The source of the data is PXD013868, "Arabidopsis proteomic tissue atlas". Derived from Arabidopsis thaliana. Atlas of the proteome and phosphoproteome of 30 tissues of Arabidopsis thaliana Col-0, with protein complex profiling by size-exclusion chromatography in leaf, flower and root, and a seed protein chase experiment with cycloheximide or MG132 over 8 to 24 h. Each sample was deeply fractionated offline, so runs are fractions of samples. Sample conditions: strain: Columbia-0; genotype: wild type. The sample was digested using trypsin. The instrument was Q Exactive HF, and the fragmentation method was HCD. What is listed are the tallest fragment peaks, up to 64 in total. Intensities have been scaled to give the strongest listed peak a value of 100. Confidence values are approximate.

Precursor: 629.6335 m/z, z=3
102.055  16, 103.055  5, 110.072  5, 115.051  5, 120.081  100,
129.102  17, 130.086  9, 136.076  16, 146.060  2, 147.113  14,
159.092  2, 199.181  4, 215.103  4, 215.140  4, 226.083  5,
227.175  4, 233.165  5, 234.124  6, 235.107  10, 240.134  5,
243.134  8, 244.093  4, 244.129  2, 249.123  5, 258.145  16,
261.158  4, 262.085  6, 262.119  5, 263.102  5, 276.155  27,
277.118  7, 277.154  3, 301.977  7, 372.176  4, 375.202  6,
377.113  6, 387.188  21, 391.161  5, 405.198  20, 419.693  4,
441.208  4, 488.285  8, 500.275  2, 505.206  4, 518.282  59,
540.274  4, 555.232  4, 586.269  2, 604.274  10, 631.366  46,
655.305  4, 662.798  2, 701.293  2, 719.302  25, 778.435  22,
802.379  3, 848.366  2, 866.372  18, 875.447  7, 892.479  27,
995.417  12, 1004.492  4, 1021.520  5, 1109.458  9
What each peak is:
| m/z | ion |
|---|---|
| 147.113 | y1 +K |
| 276.155 | y2 +E |
| 405.198 | y3 +E |
| 518.282 | y4 +L |
| 631.366 | y5 +L |
| 778.435 | y6 +F |
| 892.479 | y7 +N |
| 1021.520 | y8 +E |
| 115.051 | b2 +GG |
| 262.085 | b3 +M[+15.9949] |
| 377.113 | b4 +D |
| 505.206 | b5 +K |
| 604.274 | b6 +V |
| 719.302 | b7 +D |
| 866.372 | b8 +F |
| 995.417 | b9 +E |
| 1109.458 | b10 +N |
| 555.232 | b10 2+ |
| 129.102 | y1-H2O |
| 130.086 | y1-NH3 |
| 258.145 | y2-H2O |
| 387.188 | y3-H2O |
| 500.275 | y4-H2O |
| 875.447 | y7-NH3 |
| 1004.492 | y8-NH3 |
| 441.208 | b5-CH4SO |
| 540.274 | b6-CH4SO |
| 586.269 | b6-H2O |
| 655.305 | b7-CH4SO |
| 701.293 | b7-H2O |
| 802.379 | b8-CH4SO |
| 848.366 | b8-H2O |
| 199.181 | int. LL-CO |
| 215.103 | int. VD |
| 215.140 | int. LE-CO |
| 226.083 | int. EN-H2O |
| 227.175 | int. LL |
| 233.165 | int. FL-CO |
| 234.124 | int. NF-CO |
| 235.107 | int. DF-CO |
| 243.134 | int. LE |
| 244.093 | int. EN |
| 244.129 | int. DK |
| 249.123 | int. FE-CO |
| 261.158 | int. FL |
| 262.119 | int. NF |
| 263.102 | int. DF |
| 277.118 | int. FE |
| 372.176 | int. LEE |
| 375.202 | int. NFL |
| 391.161 | int. M[+15.9949]DK |
| 488.285 | int. NFLL |
| 102.055 | immonium E |
| 120.081 | immonium F |
Matches:
  GGM[+15.9949]DKVDFENFLLEEK: 99%
Modified residues: oxidation on M3
Theoretical neutral mass: 1885.8768 Da
Error: +1.0 ppm
Intensity explained: 93%
Backbone bonds with an ion: 14 of 15
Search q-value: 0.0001
Precursor neutral mass: 1885.879 Da
Residues the ladder does not order: none